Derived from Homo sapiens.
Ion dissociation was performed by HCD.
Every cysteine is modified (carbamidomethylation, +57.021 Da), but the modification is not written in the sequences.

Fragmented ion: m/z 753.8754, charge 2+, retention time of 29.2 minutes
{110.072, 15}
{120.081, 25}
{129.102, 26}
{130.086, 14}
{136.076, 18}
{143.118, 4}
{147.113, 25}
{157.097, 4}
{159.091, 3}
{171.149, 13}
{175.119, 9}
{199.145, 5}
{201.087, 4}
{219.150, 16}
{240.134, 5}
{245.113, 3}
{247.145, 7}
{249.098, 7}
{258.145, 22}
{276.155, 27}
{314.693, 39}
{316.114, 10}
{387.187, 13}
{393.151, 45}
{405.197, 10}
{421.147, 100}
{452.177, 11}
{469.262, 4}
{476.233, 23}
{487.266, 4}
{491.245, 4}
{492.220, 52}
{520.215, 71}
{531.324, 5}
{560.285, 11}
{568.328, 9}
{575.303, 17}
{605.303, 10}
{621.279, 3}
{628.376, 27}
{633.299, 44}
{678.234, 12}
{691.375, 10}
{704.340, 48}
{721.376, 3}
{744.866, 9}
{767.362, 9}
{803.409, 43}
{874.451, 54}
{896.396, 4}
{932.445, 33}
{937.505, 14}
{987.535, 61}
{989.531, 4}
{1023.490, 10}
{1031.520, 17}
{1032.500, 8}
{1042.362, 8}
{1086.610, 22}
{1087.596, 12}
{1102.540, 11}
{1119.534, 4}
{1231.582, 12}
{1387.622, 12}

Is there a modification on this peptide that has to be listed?
Yes, cyclisation to pyroglutamate on the N-terminus.

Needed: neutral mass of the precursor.
1505.736 Da, obtained as 2 × (m/z − 1.00728).

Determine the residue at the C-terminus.
The residue is lysine (K).

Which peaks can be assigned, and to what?
421.147 [b4]; 520.215 [b5]; 987.535 [y9]; 874.451 [y8]; 492.220 [a5]; 704.340 [b7]; 393.151 [a4]; 633.299 [b6]; 803.409 [b8]; 932.445 [b9]; 276.155 [y2]; 129.102 [y1-18]; 147.113 [y1]; 476.233 [y4]; 258.145 [y2-18]; 1086.610 [y10]; 575.303 [y5]; 1031.520 [b10]; 110.072 [Imm-H]; 130.086 [y1-17]; 387.187 [y3-18]; 1231.582 [b12]; 1102.540 [b11]; 405.197 [y3]; 605.303 [a6]; 744.866 [precursor-18^2]; 201.087 [internal-AE]

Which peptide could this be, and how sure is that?
(pyro)-QDGHVLAVEVAEEK [near certain]